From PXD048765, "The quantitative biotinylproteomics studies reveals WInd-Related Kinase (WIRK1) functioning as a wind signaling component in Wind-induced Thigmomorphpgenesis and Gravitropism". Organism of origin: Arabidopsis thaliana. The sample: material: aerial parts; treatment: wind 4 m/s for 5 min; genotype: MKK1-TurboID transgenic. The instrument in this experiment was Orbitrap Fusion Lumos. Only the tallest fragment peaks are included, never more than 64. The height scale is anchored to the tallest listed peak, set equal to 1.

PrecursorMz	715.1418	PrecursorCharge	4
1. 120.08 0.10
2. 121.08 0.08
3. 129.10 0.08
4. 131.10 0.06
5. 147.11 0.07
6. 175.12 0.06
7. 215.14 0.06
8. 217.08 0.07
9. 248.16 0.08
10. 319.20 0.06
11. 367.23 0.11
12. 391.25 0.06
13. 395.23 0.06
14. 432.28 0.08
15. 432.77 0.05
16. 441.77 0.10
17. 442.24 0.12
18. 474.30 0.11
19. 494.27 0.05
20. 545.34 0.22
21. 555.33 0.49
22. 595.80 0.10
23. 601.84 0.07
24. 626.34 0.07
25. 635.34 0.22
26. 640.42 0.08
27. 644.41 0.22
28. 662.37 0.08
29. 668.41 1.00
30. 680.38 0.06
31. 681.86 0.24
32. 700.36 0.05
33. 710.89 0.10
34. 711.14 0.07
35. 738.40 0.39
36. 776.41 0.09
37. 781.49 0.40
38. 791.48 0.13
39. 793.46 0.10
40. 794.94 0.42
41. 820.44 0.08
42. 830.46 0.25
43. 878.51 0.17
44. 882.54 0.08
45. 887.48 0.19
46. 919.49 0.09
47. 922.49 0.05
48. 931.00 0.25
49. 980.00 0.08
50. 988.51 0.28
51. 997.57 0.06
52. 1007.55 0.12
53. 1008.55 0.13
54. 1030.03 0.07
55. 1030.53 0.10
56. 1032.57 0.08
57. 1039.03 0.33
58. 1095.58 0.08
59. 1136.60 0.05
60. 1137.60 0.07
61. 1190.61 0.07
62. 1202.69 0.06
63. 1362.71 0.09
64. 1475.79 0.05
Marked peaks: [(120.08, "b(2)-NH3++"), (129.10, "y(1)-H2O+"), (147.11, "y(1)+"), (215.14, "internal LT"), (217.08, "internal TD"), (248.16, "y(2)+"), (319.20, "y(3)+"), (391.25, "b(7)++"), (432.28, "y(4)+"), (432.77, "b(8)-H2O++"), (441.77, "b(8)++"), (442.24, "b(4)+"), (555.33, "b(5)+"), (601.84, "y(11)++"), (626.34, "b(12)-H2O++"), (635.34, "b(12)++"), (640.42, "a(6)+"), (668.41, "b(6)+"), (681.86, "y(12)++"), (710.89, "parent-NH3++++"), (711.14, "parent-NH3++++ isotope"), (738.40, "y(13)++"), (781.49, "b(7)+"), (794.94, "y(14)++"), (830.46, "y(15)++"), (882.54, "b(8)+"), (887.48, "y(16)++"), (919.49, "y(8)+"), (922.49, "y(17)-NH3++"), (931.00, "y(17)++"), (980.00, "y(18)-NH3++"), (988.51, "y(18)++"), (997.57, "b(9)+"), (1030.03, "y(19)-H2O++"), (1030.53, "y(19)-NH3++"), (1032.57, "y(9)+"), (1039.03, "y(19)++"), (1095.58, "y(20)++"), (1202.69, "y(11)+"), (1362.71, "y(12)+"), (1475.79, "y(13)+")]
Leading candidate: RVDALLLTDSNALLC[+57.0215]GILTDRDIATK (confidence 99%)
Chemical formula: C122H213N35O41S | Neutral mass: 2856.538 Da | Order taken from the database: R1-A4, G16-I17, T19-D22